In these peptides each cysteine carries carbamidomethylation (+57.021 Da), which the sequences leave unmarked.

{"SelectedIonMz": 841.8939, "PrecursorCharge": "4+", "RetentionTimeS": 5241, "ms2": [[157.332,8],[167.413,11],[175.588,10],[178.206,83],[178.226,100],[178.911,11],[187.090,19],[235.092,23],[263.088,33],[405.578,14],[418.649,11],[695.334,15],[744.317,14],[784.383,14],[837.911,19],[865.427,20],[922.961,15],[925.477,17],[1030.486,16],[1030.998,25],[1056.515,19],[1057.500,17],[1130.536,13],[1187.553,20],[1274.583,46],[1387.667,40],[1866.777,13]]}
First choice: MMVDK(+114.04)DGDVTVTNDGATILSMMDVDHQIAK
P(correct): 0.90
Theoretical neutral mass: 3363.5455 Da | Matched intensity: 41% | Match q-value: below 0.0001 | From protein: T-complex protein 1 subunit epsilon (CCT5, P48643) | Location: 60-89 | Neutral mass: 3363.546 Da | Stretches of unproven order: V3-V9, T10-V11, T12-N13, G15-I18, D23-K30
What each peak is: 235.092: a2, 263.088: b2, 865.427: y16(2+), 922.961: y17(2+), 925.477: y8, 1030.486: y19(2+), 1056.515: y9, 1130.536: y21(2+), 1187.553: y10, 1274.583: y11, 1387.667: y12

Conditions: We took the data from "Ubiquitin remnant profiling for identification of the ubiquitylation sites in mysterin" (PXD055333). The origin of the sample is Homo sapiens. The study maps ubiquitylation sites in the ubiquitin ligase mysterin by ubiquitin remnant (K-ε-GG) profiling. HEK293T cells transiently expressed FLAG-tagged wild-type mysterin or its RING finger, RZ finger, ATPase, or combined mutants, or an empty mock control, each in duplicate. The proteins were cleaved with trypsin. Precursors were fragmented using HCD; instrument: Orbitrap Fusion Lumos.